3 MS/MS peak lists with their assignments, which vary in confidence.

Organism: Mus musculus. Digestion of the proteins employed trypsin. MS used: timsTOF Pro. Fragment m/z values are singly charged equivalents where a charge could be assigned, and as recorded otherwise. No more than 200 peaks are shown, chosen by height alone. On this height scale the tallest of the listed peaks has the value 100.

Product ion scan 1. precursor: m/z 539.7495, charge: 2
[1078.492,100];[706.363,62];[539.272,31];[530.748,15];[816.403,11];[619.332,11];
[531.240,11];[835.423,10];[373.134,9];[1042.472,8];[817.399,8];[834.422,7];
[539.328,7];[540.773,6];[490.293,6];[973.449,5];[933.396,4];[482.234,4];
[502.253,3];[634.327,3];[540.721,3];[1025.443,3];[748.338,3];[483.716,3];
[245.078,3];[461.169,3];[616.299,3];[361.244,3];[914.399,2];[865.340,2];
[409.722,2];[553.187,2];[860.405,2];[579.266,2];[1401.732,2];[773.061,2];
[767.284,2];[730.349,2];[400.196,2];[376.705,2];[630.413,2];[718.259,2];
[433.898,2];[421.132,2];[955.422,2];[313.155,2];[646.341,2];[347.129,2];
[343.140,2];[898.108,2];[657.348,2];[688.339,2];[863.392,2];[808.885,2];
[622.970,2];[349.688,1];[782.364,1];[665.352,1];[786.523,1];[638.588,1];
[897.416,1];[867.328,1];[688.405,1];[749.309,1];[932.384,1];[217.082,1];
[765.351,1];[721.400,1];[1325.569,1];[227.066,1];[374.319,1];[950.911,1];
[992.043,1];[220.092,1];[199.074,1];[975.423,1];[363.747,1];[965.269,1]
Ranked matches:
1. DEQSEEK[hydroxyisobutyryl]K (85%)
Explained peaks:
361.244  y2
490.293  y3
619.332  y4
706.363  y5
834.422  y6
482.234  y7 2+
245.078  b2
373.134  b3
718.259  b6
932.384  b7
688.339  y5-H2O
816.403  y6-H2O
227.066  b2-H2O
217.082  a2
530.748  parent-H2O 2+
531.240  parent-NH3 2+
1078.492  parent

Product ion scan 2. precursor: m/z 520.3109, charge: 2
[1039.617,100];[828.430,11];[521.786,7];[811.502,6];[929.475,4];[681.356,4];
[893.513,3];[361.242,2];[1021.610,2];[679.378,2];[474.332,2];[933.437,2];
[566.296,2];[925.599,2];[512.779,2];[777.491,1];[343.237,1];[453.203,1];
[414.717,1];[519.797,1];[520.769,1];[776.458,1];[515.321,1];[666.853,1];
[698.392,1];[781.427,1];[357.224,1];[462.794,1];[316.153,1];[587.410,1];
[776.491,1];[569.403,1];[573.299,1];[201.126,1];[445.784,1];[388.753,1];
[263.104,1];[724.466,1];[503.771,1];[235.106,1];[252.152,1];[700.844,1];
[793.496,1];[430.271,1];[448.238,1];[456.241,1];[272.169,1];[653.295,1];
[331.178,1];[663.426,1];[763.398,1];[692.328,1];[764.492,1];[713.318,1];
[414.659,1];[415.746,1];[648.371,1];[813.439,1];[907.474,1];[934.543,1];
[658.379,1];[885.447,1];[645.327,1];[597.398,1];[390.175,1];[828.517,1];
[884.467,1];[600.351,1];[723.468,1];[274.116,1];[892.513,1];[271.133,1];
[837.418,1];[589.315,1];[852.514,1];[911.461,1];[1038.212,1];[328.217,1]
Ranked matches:
1. DLSHILK[hydroxyisobutyryl]K (40%)
Explained peaks:
361.242  y2
474.332  y3
587.410  y4
724.466  y5
811.502  y6
462.794  y7 2+
316.153  b3
453.203  b4
566.296  b5
679.378  b6
893.513  b7
343.237  y2-H2O
569.403  y4-H2O
793.496  y6-H2O
201.126  a2
1039.617  parent

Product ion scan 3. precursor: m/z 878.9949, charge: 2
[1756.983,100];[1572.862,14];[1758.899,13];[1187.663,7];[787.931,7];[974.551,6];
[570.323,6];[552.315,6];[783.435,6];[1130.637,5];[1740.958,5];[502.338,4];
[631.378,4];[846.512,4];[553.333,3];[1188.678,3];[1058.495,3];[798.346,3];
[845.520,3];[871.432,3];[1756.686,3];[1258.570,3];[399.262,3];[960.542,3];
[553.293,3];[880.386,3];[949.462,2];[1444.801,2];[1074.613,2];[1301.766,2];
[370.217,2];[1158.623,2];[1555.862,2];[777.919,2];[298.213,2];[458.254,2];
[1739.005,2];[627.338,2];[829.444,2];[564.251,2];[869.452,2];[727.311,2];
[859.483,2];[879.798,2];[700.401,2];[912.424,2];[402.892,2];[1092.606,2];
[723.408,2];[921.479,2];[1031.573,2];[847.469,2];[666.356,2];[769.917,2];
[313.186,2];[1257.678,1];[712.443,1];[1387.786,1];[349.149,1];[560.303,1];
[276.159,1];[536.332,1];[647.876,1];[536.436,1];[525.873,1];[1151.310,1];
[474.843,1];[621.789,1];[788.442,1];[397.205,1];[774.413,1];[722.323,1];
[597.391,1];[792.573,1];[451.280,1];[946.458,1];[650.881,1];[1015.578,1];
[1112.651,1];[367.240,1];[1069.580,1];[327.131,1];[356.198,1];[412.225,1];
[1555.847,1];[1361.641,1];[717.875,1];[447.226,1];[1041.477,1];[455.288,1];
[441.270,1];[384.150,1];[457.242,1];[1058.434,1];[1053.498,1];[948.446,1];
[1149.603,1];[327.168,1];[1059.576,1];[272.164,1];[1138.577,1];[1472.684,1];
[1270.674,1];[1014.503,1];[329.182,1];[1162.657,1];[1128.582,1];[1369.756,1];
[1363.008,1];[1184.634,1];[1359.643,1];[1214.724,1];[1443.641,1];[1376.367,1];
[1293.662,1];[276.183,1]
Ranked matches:
1. ALQGSLGGVEK[hydroxyisobutyryl]ELTLR (90%)
Explained peaks:
502.338  y4
631.378  y5
845.520  y6
974.551  y7
1130.637  y9
1187.663  y10
650.881  y11 2+
1387.786  y12
1444.801  y13
1572.862  y14
313.186  b3
457.242  b5
570.323  b6
627.338  b7
783.435  b9
1112.651  y9-H2O
1369.756  y12-H2O
1555.847  y14-NH3
777.919  y14-H2O 2+
552.315  b6-H2O
553.293  b6-NH3
666.356  b8-H2O
1756.983  parent